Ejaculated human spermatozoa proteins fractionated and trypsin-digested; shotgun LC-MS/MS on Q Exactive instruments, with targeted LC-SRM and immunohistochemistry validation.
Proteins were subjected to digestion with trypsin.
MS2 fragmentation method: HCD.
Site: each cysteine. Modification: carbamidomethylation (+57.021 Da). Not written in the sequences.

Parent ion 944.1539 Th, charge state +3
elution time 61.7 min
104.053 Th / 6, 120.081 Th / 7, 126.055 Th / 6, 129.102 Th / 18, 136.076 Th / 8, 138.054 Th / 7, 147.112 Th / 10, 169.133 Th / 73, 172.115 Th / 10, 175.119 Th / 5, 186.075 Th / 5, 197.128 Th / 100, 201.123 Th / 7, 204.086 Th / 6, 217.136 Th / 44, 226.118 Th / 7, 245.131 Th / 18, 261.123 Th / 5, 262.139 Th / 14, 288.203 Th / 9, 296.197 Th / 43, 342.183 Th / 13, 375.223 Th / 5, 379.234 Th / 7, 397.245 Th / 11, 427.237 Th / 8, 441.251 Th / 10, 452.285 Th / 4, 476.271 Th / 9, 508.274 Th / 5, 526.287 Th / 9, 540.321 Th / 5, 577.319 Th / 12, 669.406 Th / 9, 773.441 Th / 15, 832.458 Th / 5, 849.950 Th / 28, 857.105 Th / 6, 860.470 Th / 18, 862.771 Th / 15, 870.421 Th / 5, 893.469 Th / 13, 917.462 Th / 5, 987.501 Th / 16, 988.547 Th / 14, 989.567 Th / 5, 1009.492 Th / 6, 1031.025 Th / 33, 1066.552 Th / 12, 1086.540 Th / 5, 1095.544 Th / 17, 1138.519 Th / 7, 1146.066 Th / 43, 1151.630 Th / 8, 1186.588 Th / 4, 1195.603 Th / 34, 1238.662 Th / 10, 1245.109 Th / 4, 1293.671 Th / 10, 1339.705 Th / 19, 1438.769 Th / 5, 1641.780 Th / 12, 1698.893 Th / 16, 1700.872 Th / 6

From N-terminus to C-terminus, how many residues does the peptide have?
26 residues long.

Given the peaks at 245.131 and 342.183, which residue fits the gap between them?
The spacing comes out at 97.052. That corresponds to proline (P), residue mass 97.053.

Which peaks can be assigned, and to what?
immonium M = 104.053 | y1-H2O = 129.102 | immonium Y = 136.076 | y1 = 147.112 | internal PV-CO = 169.133 | internal PV = 197.128 | internal VT = 201.123 | a2 = 217.136 | b2 = 245.131 | internal PY = 261.123 | y2 = 262.139 | internal PVV = 296.197 | b3 = 342.183 | y3 = 375.223 | internal PVVT = 397.245 | b4 = 441.251 | y4 = 476.271 | internal PVVTE = 526.287 | b5 = 540.321 | y5 = 577.319 | y7 = 773.441 | y15(2+) = 849.950 | y8 = 860.470 | y24(3+) = 862.771 | y16(2+) = 893.469 | y18(2+) = 987.501 | y19(2+) = 1031.025 | y20-H2O(2+) = 1086.540 | y20(2+) = 1095.544 | y21(2+) = 1146.066 | y10 = 1151.630 | y22-H2O(2+) = 1186.588 | y22(2+) = 1195.603 | y11 = 1238.662 | y24(2+) = 1293.671 | y12 = 1339.705 | y13 = 1438.769 | y15 = 1698.893

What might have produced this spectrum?
MLPVVTESSTSPYVTSYKSPVTTLDK
Estimated probability: 0.99
Not ruled out: -